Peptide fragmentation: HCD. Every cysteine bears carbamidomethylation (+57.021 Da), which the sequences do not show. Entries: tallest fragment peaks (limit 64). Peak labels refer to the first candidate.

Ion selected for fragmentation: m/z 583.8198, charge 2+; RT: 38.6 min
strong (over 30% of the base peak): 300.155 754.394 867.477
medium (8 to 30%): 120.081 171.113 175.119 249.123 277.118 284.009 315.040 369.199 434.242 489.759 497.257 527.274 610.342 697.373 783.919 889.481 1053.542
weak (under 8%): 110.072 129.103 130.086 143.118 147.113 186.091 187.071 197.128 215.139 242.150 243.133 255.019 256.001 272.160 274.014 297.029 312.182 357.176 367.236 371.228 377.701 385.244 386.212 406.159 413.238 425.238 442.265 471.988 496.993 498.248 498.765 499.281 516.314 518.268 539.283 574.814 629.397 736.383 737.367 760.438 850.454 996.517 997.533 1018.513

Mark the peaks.
175.119: y1 +R
369.199: y3 +GH
497.257: y4 +Q
610.342: y5 +L
697.373: y6 +S
754.394: y7 +G
377.701: y7++
867.477: y8 +L
434.242: y8++
996.517: y9 +E
498.765: y9++
1053.542: y10 +G
527.274: y10++
171.113: b2 +LG
300.155: b3 +E
413.238: b4 +L
736.383: y7-H2O
737.367: y7-NH3
850.454: y8-NH3
425.238: y8-H2O++
489.759: y9-H2O++
518.268: y10-H2O++
539.283: b6-H2O
143.118: a2
272.160: a3
385.244: a4
574.814: parent-H2O++
187.071: GE internal
215.139: EL-CO internal
242.150: LQ internal
243.133: EL internal
357.176: GELG internal
371.228: LGSL internal
110.072: Imm-H

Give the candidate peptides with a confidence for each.
LGELGSLQGHR [high, 99%]

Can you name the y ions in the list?
y1, y3, y4, y5, y6, y7, y8, y9 and y10.